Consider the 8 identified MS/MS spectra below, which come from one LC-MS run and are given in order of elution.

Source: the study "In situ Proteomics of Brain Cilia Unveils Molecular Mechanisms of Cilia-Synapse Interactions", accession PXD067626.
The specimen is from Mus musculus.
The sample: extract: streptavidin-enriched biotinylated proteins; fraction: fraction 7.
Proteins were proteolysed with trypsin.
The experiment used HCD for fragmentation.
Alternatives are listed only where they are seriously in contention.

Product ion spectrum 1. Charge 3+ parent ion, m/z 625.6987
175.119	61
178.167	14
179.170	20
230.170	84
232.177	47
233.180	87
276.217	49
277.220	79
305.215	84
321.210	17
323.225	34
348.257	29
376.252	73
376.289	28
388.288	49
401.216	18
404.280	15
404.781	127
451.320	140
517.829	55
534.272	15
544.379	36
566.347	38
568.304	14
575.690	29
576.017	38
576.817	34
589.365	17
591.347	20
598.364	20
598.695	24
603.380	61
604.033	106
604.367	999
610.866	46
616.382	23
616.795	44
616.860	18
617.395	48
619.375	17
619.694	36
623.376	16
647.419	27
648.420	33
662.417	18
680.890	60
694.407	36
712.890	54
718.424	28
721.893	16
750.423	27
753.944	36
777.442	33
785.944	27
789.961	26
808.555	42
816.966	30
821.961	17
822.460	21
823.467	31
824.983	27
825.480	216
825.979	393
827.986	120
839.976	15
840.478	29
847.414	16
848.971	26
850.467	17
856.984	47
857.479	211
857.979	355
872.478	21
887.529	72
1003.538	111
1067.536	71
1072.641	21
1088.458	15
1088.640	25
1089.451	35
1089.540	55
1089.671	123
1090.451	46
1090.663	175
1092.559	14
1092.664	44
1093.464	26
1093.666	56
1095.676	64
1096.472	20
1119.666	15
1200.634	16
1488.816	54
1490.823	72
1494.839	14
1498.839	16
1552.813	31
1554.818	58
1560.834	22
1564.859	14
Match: [+304.2071]-AK[+304.2071]PEM[+15.9949]QDK[+304.2071]
Probability: 90%
Formula: C63[13C]21H142N14[15N]6O24S | Matched intensity: 33% | Protein: Intersectin-1 (Itsn1, Q9Z0R4)
Matched peaks: 305.215: tag ion | 348.257: a1+ | 376.252: b1+ | 404.781: b2++ | 451.320: y1+ | 517.829: b4++ | 534.272: y6++ | 566.347: y2+ | 591.347: b5++ | 604.367: prec-CH4SO+++ | 619.694: prec-H2O+++ | 694.407: y3+ | 712.890: b7++ | 718.424: y7-CH4SO++ | 750.423: y7++ | 777.442: y4-CH4SO+ | 808.555: b2+ | 1003.538: y6-CH4SO+ | 1067.536: y6+

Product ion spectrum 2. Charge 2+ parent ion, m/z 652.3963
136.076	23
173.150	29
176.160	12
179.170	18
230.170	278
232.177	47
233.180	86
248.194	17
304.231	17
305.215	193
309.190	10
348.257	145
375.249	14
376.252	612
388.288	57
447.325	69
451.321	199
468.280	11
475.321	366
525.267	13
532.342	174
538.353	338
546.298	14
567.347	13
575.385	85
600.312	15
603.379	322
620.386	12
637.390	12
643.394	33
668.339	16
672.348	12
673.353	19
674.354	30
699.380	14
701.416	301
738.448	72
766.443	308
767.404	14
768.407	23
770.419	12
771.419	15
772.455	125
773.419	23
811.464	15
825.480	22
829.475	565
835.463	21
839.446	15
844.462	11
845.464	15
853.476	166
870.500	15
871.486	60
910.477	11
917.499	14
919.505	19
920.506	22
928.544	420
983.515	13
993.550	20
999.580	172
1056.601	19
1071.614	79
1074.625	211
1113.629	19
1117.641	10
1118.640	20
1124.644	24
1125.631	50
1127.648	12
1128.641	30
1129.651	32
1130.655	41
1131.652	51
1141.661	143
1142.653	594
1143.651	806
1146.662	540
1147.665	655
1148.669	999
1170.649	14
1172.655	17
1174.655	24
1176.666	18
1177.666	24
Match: [+304.2071]-AVGAYSK[+304.2071]
Probability: 99%
Formula: C47[13C]14H100N10[15N]4O16 | Matched intensity: 45% | Protein: Protease 1 (P15636)
Matched peaks: 136.076: Y immonium | 305.215: tag ion | 348.257: a1+ | 376.252: b1+ | 447.325: a2+ | 451.321: y1+ | 475.321: b2+ | 532.342: b3+ | 538.353: y2+ | 575.385: a4+ | 603.379: b4+ | 643.394: prec-H2O++ | 701.416: y3+ | 738.448: a5+ | 766.443: b5+ | 772.455: y4+ | 811.464: y5-H2O+ | 825.480: a6+ | 829.475: y5+ | 835.463: b6-H2O+ | 853.476: b6+ | 928.544: y6+

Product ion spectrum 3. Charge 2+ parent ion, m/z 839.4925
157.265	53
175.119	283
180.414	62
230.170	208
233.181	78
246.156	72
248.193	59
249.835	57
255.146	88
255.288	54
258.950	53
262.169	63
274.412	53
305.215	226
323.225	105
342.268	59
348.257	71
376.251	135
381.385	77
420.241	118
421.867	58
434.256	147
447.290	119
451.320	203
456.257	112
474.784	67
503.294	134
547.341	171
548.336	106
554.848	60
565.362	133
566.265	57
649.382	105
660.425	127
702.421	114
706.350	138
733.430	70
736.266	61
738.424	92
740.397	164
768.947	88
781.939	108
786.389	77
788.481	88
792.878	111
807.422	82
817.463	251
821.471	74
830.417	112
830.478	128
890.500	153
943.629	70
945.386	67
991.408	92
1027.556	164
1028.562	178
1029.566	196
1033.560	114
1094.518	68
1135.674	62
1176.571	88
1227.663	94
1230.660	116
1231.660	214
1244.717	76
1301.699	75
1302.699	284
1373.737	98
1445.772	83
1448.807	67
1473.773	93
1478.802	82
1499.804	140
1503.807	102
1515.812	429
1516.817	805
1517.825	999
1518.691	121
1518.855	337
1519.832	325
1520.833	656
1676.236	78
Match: [+304.2071]-ELLQSTHNK[+304.2071]
Probability: 90%
Formula: C61[13C]14H126N16[15N]4O22 | Matched intensity: 14% | Protein: Small ribosomal subunit protein mS29 (Dap3, Q9ER88)
Matched peaks: 305.215: tag ion | 434.256: b1+ | 451.320: y1+ | 547.341: b2+ | 548.336: y2-NH3+ | 565.362: y2+ | 660.425: b3+ | 702.421: y3+ | 788.481: b4+ | 890.500: y5+ | 1227.663: b8+ | 1244.717: y8+

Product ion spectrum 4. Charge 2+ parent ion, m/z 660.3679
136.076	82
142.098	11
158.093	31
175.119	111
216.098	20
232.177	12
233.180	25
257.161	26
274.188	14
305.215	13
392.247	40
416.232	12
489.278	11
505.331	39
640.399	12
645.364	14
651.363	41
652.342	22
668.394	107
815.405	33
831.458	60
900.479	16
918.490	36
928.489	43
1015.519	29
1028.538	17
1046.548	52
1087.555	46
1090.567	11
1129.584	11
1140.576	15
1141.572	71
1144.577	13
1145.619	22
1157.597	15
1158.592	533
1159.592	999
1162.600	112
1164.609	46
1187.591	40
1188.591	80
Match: [+304.2071]-SLYYNISR
Probability: 98%
Formula: C54[13C]7H95N13[15N]2O17 | Matched intensity: 23% | Protein: Receptor-type tyrosine-protein phosphatase T (Ptprt, Q99M80)
Matched peaks: 136.076: Y immonium | 158.093: y1-NH3+ | 175.119: y1+ | 305.215: tag ion | 392.247: b1+ | 489.278: y4+ | 505.331: b2+ | 640.399: a3+ | 651.363: prec-H2O++ | 652.342: y5+ | 668.394: b3+ | 815.405: y6+ | 831.458: b4+ | 928.489: y7+ | 1145.619: b7+

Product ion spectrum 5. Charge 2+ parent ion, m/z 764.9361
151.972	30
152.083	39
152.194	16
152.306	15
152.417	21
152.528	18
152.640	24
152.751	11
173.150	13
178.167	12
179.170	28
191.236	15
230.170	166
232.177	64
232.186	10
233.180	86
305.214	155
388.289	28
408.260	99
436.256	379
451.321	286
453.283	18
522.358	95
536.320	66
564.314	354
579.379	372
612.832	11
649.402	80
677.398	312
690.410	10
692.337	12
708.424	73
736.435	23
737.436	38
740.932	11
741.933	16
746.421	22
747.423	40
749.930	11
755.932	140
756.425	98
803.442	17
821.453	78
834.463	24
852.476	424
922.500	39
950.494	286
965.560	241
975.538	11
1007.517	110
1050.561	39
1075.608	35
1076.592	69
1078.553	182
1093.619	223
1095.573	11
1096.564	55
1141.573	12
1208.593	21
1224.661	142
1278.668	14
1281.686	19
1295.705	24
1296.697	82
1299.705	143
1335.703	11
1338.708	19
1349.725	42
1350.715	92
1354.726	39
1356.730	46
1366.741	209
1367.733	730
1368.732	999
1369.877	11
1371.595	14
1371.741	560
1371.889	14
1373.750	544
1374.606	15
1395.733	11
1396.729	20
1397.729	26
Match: [+304.2071]-MQLSGEGAK[+304.2071]
Probability: 99%
Formula: C53[13C]14H115N13[15N]4O20S | Matched intensity: 48% | Protein: Mitochondrial 2-oxoglutarate/malate carrier protein (Slc25a11, Q9CR62)
Matched peaks: 305.214: tag ion | 408.260: a1+ | 436.256: b1+ | 451.321: y1+ | 522.358: y2+ | 536.320: a2+ | 564.314: b2+ | 579.379: y3+ | 649.402: a3+ | 677.398: b3+ | 690.410: y4-H2O+ | 708.424: y4+ | 746.421: b4-H2O+ | 755.932: prec-H2O++ | 756.425: prec-NH3++ | 803.442: b5-H2O+ | 821.453: b5+ | 834.463: y6-H2O+ | 852.476: y6+ | 922.500: a6+ | 950.494: b6+ | 965.560: y7+ | 1007.517: b7+ | 1050.561: a8+ | 1075.608: y8-H2O+ | 1076.592: y8-NH3+ | 1078.553: b8+ | 1093.619: y8+

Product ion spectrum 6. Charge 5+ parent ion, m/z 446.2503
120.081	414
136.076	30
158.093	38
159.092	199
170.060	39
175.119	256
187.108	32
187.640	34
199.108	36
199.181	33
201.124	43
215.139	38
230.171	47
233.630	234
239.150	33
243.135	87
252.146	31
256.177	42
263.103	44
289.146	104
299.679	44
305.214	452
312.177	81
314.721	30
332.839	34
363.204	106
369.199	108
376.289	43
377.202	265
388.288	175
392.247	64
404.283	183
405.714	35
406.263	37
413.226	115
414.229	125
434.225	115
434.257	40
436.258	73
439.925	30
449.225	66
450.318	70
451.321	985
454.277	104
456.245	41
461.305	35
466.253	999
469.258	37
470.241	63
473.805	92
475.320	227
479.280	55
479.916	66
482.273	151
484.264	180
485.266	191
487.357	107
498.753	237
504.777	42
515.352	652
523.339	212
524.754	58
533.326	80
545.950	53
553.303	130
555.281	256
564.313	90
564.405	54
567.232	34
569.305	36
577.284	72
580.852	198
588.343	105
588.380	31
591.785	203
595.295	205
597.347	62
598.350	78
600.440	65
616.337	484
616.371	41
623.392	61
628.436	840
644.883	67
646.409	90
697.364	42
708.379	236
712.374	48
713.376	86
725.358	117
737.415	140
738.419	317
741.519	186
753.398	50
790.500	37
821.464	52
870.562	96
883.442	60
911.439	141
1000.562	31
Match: [+304.2071]-SSHHWGADVRPELK[+304.2071]
Probability: 99%
Formula: C87[13C]14H157N25[15N]4O27 | Matched intensity: 32% | Protein: Stearoyl-CoA desaturase 2 (Scd2, P13011)
Matched peaks: 159.092: W immonium | 305.214: tag ion | 332.839: b6+++ | 377.202: b4++ | 392.247: b1+ | 451.321: y1+ | 470.241: b5++ | 473.805: y5++ | 479.280: b2+ | 479.916: b10+++ | 482.273: int(VRPE) | 498.753: b6++ | 523.339: y6++ | 555.281: b12+++ | 564.405: y2+ | 580.852: y7++ | 588.343: a3+ | 591.785: b8++ | 616.337: b3+ | 616.371: y8++ | 644.883: y9++ | 753.398: b4+ | 790.500: y4+

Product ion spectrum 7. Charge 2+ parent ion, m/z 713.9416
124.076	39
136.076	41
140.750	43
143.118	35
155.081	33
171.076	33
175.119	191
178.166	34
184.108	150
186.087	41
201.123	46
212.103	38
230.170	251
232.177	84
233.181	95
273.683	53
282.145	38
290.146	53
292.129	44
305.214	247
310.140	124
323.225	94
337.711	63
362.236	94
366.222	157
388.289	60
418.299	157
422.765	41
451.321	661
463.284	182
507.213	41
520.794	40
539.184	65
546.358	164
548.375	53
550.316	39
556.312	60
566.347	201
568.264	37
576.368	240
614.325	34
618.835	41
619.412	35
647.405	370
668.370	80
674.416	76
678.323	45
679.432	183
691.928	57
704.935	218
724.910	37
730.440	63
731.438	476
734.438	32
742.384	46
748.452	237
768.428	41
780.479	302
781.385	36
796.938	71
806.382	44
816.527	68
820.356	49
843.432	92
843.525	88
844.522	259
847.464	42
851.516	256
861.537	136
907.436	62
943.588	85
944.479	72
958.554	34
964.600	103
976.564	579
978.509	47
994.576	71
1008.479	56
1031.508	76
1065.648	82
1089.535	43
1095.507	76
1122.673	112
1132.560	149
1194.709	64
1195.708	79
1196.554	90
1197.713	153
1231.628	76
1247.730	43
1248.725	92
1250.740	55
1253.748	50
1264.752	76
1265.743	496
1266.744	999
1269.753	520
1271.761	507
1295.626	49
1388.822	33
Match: [+304.2071]-GTLATLDK[+304.2071]
Probability: 99%
Formula: C51[13C]14H113N11[15N]4O19 | Matched intensity: 34% | Protein: Cytochrome P450 2S1 (Cyp2s1, Q9DBX6)
Matched peaks: 305.214: tag ion | 362.236: b1+ | 451.321: y1+ | 463.284: b2+ | 548.375: a3+ | 566.347: y2+ | 576.368: b3+ | 619.412: a4+ | 647.405: b4+ | 679.432: y3+ | 704.935: prec-H2O++ | 730.440: b5-H2O+ | 748.452: b5+ | 780.479: y4+ | 843.525: b6-H2O+ | 851.516: y5+ | 861.537: b6+ | 958.554: b7-H2O+ | 964.600: y6+ | 976.564: b7+ | 1065.648: y7+

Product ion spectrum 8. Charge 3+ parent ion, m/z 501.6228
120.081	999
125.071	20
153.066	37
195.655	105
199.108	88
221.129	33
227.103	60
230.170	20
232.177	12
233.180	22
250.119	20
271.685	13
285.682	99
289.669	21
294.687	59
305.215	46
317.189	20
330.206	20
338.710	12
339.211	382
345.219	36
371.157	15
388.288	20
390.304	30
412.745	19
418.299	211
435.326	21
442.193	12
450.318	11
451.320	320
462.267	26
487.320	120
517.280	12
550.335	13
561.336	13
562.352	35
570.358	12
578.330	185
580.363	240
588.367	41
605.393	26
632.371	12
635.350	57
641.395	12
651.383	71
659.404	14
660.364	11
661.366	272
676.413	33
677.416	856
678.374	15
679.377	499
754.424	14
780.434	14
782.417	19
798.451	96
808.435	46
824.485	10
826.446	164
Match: [+304.2071]-IC[+57.0215]TFPEK[+304.2071]
Probability: 99%
Formula: C56[13C]14H113N11[15N]4O18S | Matched intensity: 82% | Protein: Protein FAM91A1 (Fam91a1, Q3UVG3)
Matched peaks: 120.081: F immonium | 199.108: int(PE-CO) | 227.103: int(PE) | 305.215: tag ion | 330.206: y3-H2O++ | 339.211: y3++ | 390.304: a1+ | 412.745: y4++ | 418.299: b1+ | 451.320: y1+ | 550.335: a2+ | 562.352: y2-H2O+ | 578.330: b2+ | 580.363: y2+ | 651.383: a3+ | 659.404: y3-H2O+ | 661.366: b3-H2O+ | 677.416: y3+ | 679.377: b3+ | 798.451: a4+ | 808.435: b4-H2O+ | 824.485: y4+ | 826.446: b4+